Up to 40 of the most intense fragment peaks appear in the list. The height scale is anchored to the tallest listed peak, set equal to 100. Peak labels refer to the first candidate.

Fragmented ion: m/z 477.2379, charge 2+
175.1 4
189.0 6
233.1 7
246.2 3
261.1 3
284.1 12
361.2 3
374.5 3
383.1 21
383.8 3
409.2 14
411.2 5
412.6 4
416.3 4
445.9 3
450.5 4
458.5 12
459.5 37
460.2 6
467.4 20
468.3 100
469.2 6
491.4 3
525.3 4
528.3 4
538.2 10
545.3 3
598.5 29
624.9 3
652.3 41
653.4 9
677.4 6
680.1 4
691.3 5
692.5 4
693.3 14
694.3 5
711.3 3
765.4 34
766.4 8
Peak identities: 175.1: y1 | 246.2: y2 | 409.2: y3 | 538.2: y4 | 652.3: y5 | 765.4: y6 | 383.1: y6(2+) | 189.0: b2 | 416.3: b4 | 545.3: b5 | 284.1: b3-H2O | 528.3: b5-NH3 | 691.3: b6-NH3 | 468.3: p-H2O(2+) | 653.4: y5 M+1 | 766.4: y6 M+1
Best match: STINEYAR - 0.99
Mods: none; Precursor mass error: -0.2 ppm; Backbone bonds with an ion: 6 of 7; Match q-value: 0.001; Organism: Butyrivibrio fibrisolvens; Residues whose order the peaks leave open: S1-T2

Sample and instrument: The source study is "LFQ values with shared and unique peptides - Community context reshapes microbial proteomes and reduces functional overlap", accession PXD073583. Sample details: medium: YCFA medium. The digestion used trypsin. Fragmentation was done with CID. The fragment scans are low resolution (about ±0.5 m/z).